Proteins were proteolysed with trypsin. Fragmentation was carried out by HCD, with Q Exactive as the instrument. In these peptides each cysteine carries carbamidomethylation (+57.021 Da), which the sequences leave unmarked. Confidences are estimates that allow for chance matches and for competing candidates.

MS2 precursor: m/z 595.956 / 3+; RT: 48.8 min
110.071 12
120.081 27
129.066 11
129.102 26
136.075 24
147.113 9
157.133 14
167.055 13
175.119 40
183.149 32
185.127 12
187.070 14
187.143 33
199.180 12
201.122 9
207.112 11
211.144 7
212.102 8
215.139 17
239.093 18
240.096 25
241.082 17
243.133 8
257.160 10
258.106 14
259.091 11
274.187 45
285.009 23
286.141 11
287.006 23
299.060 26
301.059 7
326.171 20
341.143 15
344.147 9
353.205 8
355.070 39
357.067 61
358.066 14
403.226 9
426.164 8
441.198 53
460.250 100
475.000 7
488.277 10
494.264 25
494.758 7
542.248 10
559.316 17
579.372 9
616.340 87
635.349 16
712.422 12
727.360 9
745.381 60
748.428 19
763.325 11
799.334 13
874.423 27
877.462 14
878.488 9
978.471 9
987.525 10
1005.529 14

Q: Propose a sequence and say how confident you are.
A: EQTPIDDLEEGVGEVR
How sure: near certain
Alternatives: none in contention

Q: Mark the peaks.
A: y1+ at 175.119; internal PI-CO at 183.149; internal EG at 187.070; internal PI at 211.144; internal LE-CO at 215.139; b2-H2O+ at 240.096; b2-NH3+ at 241.082; internal LE at 243.133; y2-NH3+ at 257.160; b2+ at 258.106; internal EE at 259.091; y2+ at 274.187; internal EGV at 286.141; internal PID at 326.171; b3-H2O+ at 341.143; internal IDD at 344.147; y3+ at 403.226; internal PIDD at 441.198; y4+ at 460.250; y9++ at 494.264; y5+ at 559.316; y6+ at 616.340; y7-H2O+ at 727.360; y7+ at 745.381; b7+ at 799.334; y8+ at 874.423; y9+ at 987.525

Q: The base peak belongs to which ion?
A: For m/z 460.250, the assignment is y4+: the last 4 residues (GEVR), charge 1+.

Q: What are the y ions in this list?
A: y1, y2, y3, y4, y5, y6, y7, y8 and y9.

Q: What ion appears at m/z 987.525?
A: That peak, m/z 987.525, is y9+: the last 9 residues (LEEGVGEVR), charge 1+.